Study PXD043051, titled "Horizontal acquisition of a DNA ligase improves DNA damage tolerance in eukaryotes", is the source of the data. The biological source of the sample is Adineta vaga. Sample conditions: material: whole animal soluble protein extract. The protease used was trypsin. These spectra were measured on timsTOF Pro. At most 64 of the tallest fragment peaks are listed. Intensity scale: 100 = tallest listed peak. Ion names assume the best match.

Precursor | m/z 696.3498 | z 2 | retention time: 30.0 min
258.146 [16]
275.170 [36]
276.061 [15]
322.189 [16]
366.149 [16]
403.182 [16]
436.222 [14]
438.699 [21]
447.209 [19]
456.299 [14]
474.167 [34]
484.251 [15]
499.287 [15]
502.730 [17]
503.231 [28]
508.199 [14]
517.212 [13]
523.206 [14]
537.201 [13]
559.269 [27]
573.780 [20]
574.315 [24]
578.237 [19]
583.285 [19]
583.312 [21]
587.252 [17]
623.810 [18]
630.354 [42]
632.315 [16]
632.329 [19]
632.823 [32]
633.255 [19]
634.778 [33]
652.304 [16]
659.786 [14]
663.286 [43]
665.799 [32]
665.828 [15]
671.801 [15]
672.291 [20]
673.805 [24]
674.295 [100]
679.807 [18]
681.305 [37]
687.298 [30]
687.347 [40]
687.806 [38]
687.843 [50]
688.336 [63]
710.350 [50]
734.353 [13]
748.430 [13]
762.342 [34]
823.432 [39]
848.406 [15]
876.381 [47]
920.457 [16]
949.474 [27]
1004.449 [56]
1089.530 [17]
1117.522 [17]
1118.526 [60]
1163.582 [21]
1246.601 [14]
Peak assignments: [(275.170, "y2"), (630.354, "y5"), (574.315, "y9(2+)"), (663.286, "b5"), (762.342, "b6"), (876.381, "b7"), (438.699, "b7(2+)"), (1004.449, "b8"), (502.730, "b8(2+)"), (1117.522, "b9"), (559.269, "b9(2+)"), (258.146, "y2-NH3"), (499.287, "y4-NH3"), (1089.530, "a9"), (687.347, "p-H2O(2+)"), (687.843, "p-NH3(2+)"), (484.251, "internal NQLQ")]
Match: EDRDFVNQLQK
Confidence: 0.90
Modifications: none | Chemical formula: C59H94N18O21 | Calculated monoisotopic mass: 1390.6841 Da | Mass error: +0.7 ppm | Share of listed intensity explained: 31% | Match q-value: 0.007